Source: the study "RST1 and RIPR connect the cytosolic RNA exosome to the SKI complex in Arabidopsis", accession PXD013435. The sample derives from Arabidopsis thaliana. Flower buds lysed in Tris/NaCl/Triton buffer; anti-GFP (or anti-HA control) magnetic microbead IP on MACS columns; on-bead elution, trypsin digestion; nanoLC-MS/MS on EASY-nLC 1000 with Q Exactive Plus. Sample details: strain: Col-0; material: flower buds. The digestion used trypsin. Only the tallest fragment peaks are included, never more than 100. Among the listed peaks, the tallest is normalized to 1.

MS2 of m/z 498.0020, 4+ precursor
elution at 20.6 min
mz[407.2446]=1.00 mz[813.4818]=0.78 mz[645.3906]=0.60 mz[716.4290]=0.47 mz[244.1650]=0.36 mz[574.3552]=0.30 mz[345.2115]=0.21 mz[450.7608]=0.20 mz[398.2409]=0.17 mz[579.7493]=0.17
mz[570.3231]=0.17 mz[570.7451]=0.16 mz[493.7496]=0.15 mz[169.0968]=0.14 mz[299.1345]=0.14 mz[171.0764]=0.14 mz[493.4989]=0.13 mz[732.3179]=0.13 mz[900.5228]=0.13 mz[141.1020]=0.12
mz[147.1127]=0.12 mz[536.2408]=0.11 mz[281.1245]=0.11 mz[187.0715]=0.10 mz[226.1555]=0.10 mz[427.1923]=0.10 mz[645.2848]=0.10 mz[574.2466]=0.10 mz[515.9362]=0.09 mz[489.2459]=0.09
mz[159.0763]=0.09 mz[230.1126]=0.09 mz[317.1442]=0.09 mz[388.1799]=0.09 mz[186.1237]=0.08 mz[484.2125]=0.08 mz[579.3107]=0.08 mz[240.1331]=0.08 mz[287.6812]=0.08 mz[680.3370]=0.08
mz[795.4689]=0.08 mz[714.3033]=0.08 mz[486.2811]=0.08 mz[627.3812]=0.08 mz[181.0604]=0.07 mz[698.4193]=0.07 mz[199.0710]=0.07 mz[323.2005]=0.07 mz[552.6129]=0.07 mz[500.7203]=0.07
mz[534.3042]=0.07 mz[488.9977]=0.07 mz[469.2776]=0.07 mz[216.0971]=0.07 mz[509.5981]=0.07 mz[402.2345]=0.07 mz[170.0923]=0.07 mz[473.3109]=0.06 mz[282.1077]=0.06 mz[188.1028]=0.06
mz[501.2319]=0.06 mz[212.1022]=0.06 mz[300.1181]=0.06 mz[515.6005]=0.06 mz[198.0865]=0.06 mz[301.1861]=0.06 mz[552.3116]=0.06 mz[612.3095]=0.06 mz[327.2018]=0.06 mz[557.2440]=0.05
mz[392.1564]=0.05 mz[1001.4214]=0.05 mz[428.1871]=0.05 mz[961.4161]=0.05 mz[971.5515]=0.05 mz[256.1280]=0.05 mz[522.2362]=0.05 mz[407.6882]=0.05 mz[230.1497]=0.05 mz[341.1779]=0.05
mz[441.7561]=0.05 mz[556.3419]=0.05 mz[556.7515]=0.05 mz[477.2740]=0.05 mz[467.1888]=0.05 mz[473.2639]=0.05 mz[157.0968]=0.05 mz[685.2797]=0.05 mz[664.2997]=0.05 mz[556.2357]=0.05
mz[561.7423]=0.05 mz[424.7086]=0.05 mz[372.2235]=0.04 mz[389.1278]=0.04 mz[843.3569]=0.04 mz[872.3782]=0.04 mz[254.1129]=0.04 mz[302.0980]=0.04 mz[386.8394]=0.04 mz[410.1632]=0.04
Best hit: QSTQGKSDGEASPAATKTPK
Assignment confidence: very strong
Lower-ranked matches: none
Elemental formula: C81H137N25O33 | Calculated mass: 1987.9811 Da | Bond coverage: 15 of 19 | From protein: NAD(P)H-quinone oxidoreductase subunit O, chloroplastic (ndhO, Q9S829) | Residues: 46-65 | Species: Arabidopsis thaliana
Ions assigned: 407.2446 [y8++]; 813.4818 [y8]; 645.3906 [y6]; 716.4290 [y7]; 244.1650 [y2]; 574.3552 [y5]; 345.2115 [y3]; 450.7608 [y9++]; 398.2409 [y8-H2O++]; 579.7493 [b12-H2O++]; 570.3231 [internal PAATKT]; 493.7496 [p-NH3++++]; 169.0968 [internal PA]; 299.1345 [b3-H2O]; 493.4989 [p-H2O++++]; 141.1020 [internal PA-CO]; 147.1127 [y1]; 536.2408 [b11-H2O++]; 187.0715 [internal GE]; 226.1555 [y2-H2O]; 427.1923 [b4-H2O]; 515.9362 [y16+++ isotope]; 159.0763 [internal AS]; 230.1126 [internal TQ]; 317.1442 [b3]; 388.1799 [internal GKSD]; 186.1237 [internal GK]; 484.2125 [b5-H2O]; 579.3107 [y12++]; 240.1331 [internal PAA]; 287.6812 [y5++]; 680.3370 [y14++]; 795.4689 [y8-H2O]; 486.2811 [y10++]; 627.3812 [y6-H2O]; 698.4193 [y7-H2O]; 199.0710 [b2-NH3]; 323.2005 [y6++]; 500.7203 [b10-H2O++]; 469.2776 [internal PAATK]; 216.0971 [b2]; 402.2345 [internal ATKT]; 473.3109 [y4]; 188.1028 [a2]; 212.1022 [internal TQ-H2O]; 300.1181 [b3-NH3]; 515.6005 [y16+++]; 198.0865 [b2-H2O]; 301.1861 [internal ATK]; 612.3095 [b6-H2O]; 327.2018 [y3-H2O]; 1001.4214 [b10-NH3]; 971.5515 [y10]; 256.1280 [internal ASP]; 407.6882 [b8-H2O++]; 230.1497 [internal TK]; 441.7561 [y9-H2O++]; 556.3419 [y5-H2O]; 477.2740 [y10-H2O++]; 372.2235 [internal AATK]; 389.1278 [internal SDGE]; 872.3782 [b9-NH3]; 302.0980 [internal DGE]